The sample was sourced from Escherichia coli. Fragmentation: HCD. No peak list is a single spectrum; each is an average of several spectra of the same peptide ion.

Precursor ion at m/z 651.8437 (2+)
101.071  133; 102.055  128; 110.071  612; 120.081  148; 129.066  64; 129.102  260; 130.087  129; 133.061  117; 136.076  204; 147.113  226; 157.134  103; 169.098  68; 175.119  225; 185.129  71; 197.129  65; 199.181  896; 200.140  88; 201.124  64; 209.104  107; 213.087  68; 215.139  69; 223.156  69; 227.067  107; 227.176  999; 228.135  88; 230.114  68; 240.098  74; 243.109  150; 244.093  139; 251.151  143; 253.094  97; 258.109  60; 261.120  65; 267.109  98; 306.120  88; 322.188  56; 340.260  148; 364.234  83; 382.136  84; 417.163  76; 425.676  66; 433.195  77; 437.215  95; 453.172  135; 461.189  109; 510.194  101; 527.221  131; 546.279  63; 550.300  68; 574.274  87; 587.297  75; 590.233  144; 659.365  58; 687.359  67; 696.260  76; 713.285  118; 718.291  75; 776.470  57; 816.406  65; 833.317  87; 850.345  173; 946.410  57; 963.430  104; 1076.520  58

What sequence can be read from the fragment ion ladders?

The neutral mass calculated from the precursor m/z 651.8437 and charge 2+ is 1301.673 Da.

With water plus a proton (19.018) as the starting point, the y ladder from the C-terminus reads:
y1 133.061: +114.043 = N
y2 261.120: +128.059 = Q
y4 527.221: +266.101 = a gap that could be E + H
y 713.285: +186.064 = a gap that could be W, or A + D, or E + G
y 850.345: +137.060 = H
y 963.430: +113.085 = L/I
y 1076.520: +113.090 = L/I
Subtracting the last y ion from MH+: 226.16 = a gap consistent with L/I + L/I

b ladder (N-terminus first), start = proton (1.007):
b2 227.176: +226.169 = a gap consistent with L/I + L/I
b3 340.260: +113.084 = L/I
b 776.470: +436.210 = an unassigned stretch

So far the sequence reads <226.169>LLH<186.064><266.101>QN, with masses in place of the unread parts. Each L may be isoleucine.

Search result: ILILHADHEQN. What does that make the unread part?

226.169 = IL (calculated 226.168)
186.064 = AD (calculated 186.064)
266.101 = HE (calculated 266.102)
The whole peptide comes to 1301.673 Da, against 1301.673 measured.

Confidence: high
Interpreted peaks: y1 +N (133.061), y2 +Q (261.120), y4 +HE (527.221), y6 +AD (713.285), y7 +H (850.345), y7^2+ (425.676), y8 +L (963.430), y9 +I (1076.520), b2 +IL (227.176), b3 +I (340.260), b7 (776.470), y2-18 (243.109), y2-17 (244.093), y4-17 (510.194), y6-17 (696.260), y7-17 (833.317), y7-17^2+ (417.163), y8-17 (946.410), a2 (199.181), HA internal (209.104), LH-28 internal (223.156), EQ-28 internal (230.114), EQ-18 internal (240.098), LH internal (251.151), DH internal (253.094), EQ internal (258.109), HE internal (267.109), LHA internal (322.188), ILH internal (364.234), DHE internal (382.136), LHAD internal (437.215), ADHE internal (453.172), HADH internal (461.189), imm Q (101.071), imm E (102.055), imm H (110.071)